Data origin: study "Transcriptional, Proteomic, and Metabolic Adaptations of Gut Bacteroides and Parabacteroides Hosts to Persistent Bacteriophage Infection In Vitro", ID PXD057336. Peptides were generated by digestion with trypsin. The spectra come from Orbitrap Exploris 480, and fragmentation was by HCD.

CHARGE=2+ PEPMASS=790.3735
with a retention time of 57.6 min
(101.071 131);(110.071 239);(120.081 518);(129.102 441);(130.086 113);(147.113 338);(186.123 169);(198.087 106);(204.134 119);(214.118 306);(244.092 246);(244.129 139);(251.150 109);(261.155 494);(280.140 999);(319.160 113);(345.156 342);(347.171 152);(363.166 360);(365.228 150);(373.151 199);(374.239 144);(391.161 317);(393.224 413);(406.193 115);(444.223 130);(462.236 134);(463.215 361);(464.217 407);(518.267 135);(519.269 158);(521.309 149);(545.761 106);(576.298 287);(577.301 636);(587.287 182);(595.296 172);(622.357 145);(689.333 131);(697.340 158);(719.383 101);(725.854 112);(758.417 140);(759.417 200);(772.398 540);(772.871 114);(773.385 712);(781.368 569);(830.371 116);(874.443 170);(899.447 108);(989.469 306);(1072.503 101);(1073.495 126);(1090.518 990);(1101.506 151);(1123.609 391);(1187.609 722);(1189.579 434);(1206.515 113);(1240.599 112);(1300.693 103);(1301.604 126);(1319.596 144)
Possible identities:
* EGGFVTDDHTFINK | 99%
Modifications: none; Calculated mass: 1578.7314 Da; Neutral mass: 1578.732 Da; Residues the ladder does not order: none
Peak identities: 110.071 [Imm-H], 120.081 [Imm-F], 129.102 [y1-H2O], 130.086 [y1-NH3], 147.113 [y1], 244.092 [b3], 244.129 [y2-NH3], 261.155 [y2], 363.166 [a4], 373.151 [b4-H2O], 374.239 [y3], 391.161 [b4], 521.309 [y4], 545.761 [y9^2], 595.296 [y10^2], 622.357 [y5], 697.340 [y12^2], 725.854 [y13^2], 759.417 [y6], 781.368 [p-H2O^2], 874.443 [y7], 989.469 [y8], 1072.503 [y9-H2O], 1073.495 [y9-NH3], 1090.518 [y9], 1189.579 [y10], 1206.515 [b11], 1319.596 [b12]
Likely also present: AAHLPEQM(ox)IQNIAK (2+, m/z 790.41): 280.140 [b3], 393.224 [b4], 1187.609 [y10], 1300.693 [y11]